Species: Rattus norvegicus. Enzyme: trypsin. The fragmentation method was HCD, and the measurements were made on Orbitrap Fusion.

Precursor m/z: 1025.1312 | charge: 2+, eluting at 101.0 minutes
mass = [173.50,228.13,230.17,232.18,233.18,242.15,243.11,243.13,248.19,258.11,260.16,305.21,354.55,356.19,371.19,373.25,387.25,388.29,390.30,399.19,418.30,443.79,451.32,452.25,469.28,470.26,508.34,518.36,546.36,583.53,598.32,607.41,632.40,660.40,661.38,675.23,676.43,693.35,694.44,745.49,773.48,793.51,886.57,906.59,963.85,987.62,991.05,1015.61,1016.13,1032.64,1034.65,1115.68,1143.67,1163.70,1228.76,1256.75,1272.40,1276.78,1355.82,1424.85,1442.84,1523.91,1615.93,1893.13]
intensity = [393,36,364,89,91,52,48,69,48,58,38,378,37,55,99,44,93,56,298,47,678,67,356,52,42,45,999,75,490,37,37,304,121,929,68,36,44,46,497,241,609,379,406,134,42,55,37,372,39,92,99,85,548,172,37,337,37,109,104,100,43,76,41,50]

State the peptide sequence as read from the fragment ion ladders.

With m/z 1025.1312 and charge 2+, the precursor has a neutral mass of 2048.248 Da.

Here is the y series, read from the C-terminus and starting from water plus a proton (19.018):
y1 451.32: +432.30 = K(+304.21)
y2 508.34: +57.02 = G
y3 607.41: +99.07 = V
y4 694.44: +87.03 = S
y5 793.51: +99.07 = V
y6 906.59: +113.08 = L/I
y7 1034.65: +128.06 = Q
y8 1163.70: +129.05 = E
y9 1276.78: +113.08 = L/I
From the final y ion to the full peptide (MH+): 772.48 = a stretch of undetermined residues

From the N-terminus, the b series, with one proton (1.007) as its origin:
b1 418.30: +417.29 = L/I with the terminal +304.21
b2 546.36: +128.06 = Q
b3 660.40: +114.04 = N
b4 773.48: +113.08 = L/I
b5 886.57: +113.09 = L/I
b6 1015.61: +129.04 = E
b7 1143.67: +128.06 = Q
b8 1256.75: +113.08 = L/I
b9 1355.82: +99.07 = V

Matched to [TMTpro]-LQNILEQIVSVGK[TMTpro], 2048.249 Da calc. The masses do not tell L from I, so that choice is not read from the ladders.

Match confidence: high
Annotated peaks: 228.13 internal NI; 242.15 internal QI; 243.11 internal QN; 243.13 internal LE; 258.11 internal EQ; 305.21 intact tag; 356.19 internal QNI; 371.19 internal LEQ; 390.30 a1; 418.30 b1; 451.32 y1; 469.28 internal QNIL; 470.26 internal NILE; 508.34 y2; 518.36 a2; 546.36 b2; 607.41 y3; 632.40 a3; 660.40 b3; 676.43 y4-H2O; 694.44 y4; 745.49 a4; 773.48 b4; 793.51 y5; 886.57 b5; 906.59 y6; 987.62 a6; 1015.61 b6; 1016.13 precursor-H2O 2+; 1034.65 y7; 1115.68 a7; 1143.67 b7; 1163.70 y8; 1228.76 a8; 1256.75 b8; 1276.78 y9; 1355.82 b9; 1424.85 b10-H2O; 1523.91 b11-H2O